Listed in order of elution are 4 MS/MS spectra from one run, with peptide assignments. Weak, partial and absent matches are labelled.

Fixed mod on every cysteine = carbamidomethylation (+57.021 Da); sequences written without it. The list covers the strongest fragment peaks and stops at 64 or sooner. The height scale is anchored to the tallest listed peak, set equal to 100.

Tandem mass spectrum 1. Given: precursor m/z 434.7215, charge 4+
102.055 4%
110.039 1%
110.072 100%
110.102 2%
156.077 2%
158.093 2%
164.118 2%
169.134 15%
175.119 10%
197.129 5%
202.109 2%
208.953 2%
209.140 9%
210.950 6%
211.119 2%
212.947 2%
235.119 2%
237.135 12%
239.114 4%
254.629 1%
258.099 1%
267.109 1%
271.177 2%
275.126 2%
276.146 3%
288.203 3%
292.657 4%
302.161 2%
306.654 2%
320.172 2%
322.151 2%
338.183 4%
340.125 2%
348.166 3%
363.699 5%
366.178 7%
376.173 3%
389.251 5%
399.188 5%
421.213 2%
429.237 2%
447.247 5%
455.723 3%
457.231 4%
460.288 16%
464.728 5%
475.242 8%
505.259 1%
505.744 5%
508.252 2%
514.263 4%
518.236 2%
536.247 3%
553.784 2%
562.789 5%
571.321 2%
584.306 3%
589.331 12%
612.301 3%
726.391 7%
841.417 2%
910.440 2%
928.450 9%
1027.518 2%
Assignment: HVTHHPVSDHEATLR [99%]
Annotation:
y1	175.119
y2	288.203
y3	389.251
y4	460.288
y5	589.331
y6	726.391
y6++	363.699
y7	841.417
y7++	421.213
y8	928.450
y8++	464.728
y9	1027.518
y9++	514.263
y10++	562.789
b2	237.135
b3	338.183
b4	475.242
b5	612.301
b5++	306.654
b9++	505.744
y1-NH3	158.093
y2-NH3	271.177
y5-H2O	571.321
y8-H2O	910.440
y8-H2O++	455.723
y9-H2O++	505.259
y10-H2O++	553.784
b3-H2O	320.172
b4-H2O	457.231
a2	209.140
a4	447.247
a5	584.306
internal PV-CO	169.134
internal PV	197.129
internal TH-CO	211.119
internal HP	235.119
internal TH	239.114
internal HE	267.109
internal HH	275.126
internal SDH	340.125
internal THH	376.173
internal PVSD	399.188
internal PVSDH	536.247
imm. E	102.055
imm. H	110.072

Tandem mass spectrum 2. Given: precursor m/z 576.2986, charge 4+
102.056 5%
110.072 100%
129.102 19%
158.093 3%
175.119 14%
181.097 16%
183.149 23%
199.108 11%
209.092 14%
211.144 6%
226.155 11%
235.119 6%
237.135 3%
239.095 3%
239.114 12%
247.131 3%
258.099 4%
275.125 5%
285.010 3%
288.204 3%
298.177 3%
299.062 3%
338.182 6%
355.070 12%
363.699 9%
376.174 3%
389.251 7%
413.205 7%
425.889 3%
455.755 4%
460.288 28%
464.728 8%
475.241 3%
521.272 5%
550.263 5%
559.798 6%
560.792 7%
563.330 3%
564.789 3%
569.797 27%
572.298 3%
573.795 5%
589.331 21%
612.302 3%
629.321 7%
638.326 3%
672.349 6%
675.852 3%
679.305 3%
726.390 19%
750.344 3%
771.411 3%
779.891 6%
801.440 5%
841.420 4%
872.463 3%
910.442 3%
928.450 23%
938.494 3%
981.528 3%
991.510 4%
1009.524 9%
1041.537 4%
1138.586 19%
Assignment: EPPKTHVTHHPISDHEATLR [50%]; or EPPKTHVTHHPLSDHEATLR [50%]
The sequence fits with Ile and with Leu.
Annotation, taking the likeliest candidate:
y1	175.119
y2	288.204
y3	389.251
y4	460.288
y5	589.331
y6	726.390
y6++	363.699
y7	841.420
y8	928.450
y8++	464.728
y9	1041.537
y9++	521.272
y10	1138.586
y10++	569.797
y11++	638.326
y11+++	425.889
y1-NH3	158.093
y8-H2O	910.442
y10-H2O++	560.792
y11-H2O++	629.321
b2-H2O	209.092
b6-H2O	672.349
b7-H2O	771.411
b8-H2O	872.463
b9-H2O	1009.524
b10-H2O++	573.795
b14-H2O++	779.891
a1	102.056
a2	199.108
internal PI-CO	183.149
internal PI	211.144
internal PK	226.155
internal HP	235.119
internal HV	237.135
internal TH	239.114
internal HH-CO	247.131
internal HH	275.125
internal PIS	298.177
internal THV	338.182
internal THH	376.174
internal PISD	413.205
internal HVTH	475.241
internal PISDH	550.263
internal PKTHV	563.330
internal PISDHE	679.305
imm. H	110.072

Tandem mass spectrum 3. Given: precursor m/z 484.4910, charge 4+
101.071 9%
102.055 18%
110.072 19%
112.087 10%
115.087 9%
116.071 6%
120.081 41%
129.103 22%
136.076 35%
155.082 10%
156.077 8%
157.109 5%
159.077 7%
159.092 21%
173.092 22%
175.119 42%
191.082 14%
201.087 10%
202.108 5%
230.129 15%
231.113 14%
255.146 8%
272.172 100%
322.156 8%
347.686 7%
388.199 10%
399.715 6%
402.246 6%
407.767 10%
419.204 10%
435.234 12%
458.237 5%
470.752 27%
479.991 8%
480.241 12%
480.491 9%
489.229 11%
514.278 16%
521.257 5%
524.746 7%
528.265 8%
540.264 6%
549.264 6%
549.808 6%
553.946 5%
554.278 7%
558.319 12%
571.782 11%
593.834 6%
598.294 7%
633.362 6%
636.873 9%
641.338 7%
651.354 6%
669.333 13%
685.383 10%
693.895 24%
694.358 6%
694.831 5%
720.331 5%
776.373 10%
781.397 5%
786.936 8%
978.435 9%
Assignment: QFVRFDSDAASPRGEPR [99%]
Annotation:
y1	175.119
y2	272.172
y4	458.237
y7++	399.715
y8++	435.234
y9++	470.752
y10++	528.265
y11++	571.782
y15+++	553.946
y1-H2O	157.109
y2-NH3	255.146
y6-NH3	694.358
y6-NH3++	347.686
y7-NH3	781.397
b4-NH3	514.278
b6-NH3	776.373
b6-H2O++	388.199
b8-NH3	978.435
b8-H2O++	489.229
b9-H2O++	524.746
a1	101.071
prec-H2O++++	479.991
prec-NH3++++	480.241
internal AS	159.077
internal RFD	419.204
imm. E	102.055
imm. R-NH3	112.087
imm. F	120.081
prec-NH3++++ M+1	480.491
y15+++ M+1	554.278

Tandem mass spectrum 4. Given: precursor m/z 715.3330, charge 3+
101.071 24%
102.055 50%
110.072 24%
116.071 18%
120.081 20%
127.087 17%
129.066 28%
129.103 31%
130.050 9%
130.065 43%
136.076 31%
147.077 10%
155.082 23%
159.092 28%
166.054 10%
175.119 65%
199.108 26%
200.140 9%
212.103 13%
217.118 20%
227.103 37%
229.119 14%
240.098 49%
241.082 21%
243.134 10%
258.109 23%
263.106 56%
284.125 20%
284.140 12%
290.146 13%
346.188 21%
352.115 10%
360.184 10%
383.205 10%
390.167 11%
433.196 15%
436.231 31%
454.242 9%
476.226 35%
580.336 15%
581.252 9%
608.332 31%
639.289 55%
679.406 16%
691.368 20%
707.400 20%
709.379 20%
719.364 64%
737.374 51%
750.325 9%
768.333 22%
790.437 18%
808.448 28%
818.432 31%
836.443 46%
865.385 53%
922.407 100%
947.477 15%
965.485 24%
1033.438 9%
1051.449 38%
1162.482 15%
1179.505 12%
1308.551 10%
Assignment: EPRAPWVEQEGPEYWDR [99%]
Annotation:
y1	175.119
y2	290.146
y3	476.226
y4	639.289
y5	768.333
y6	865.385
y6++	433.196
y7	922.407
y8	1051.449
y9	1179.505
y10	1308.551
b2	227.103
b3	383.205
b4	454.242
b6	737.374
b7	836.443
b8	965.485
y5-H2O	750.325
y8-H2O	1033.438
y9-NH3	1162.482
y9-H2O++	581.252
b4-H2O	436.231
b6-H2O	719.364
b6-H2O++	360.184
b7-H2O	818.432
b8-H2O	947.477
a1	102.055
a2	199.108
a6	709.379
a7	808.448
internal GP-CO	127.087
internal GP	155.082
internal VE	229.119
internal EQ-H2O	240.098
internal EQ	258.109
internal EGP	284.125
internal PW	284.140
internal PEY	390.167
internal PRAPW	608.332
internal PRAPWV	707.400
imm. Q	101.071
imm. Y	136.076
imm. W	159.092

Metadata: The biological material was derived from Homo sapiens. Conditions of this sample: strain: EBV-transformed B-lymphoblastoid cell line; material: cells; medium: RPMI with 10% fetal calf serum; extract: HLA-DQ bound peptides, anti-DQ affinity purification and acid elution; method: nano-LC C18, Q Exactive data-dependent acquisition, positive mode. The data were collected using HCD fragmentation.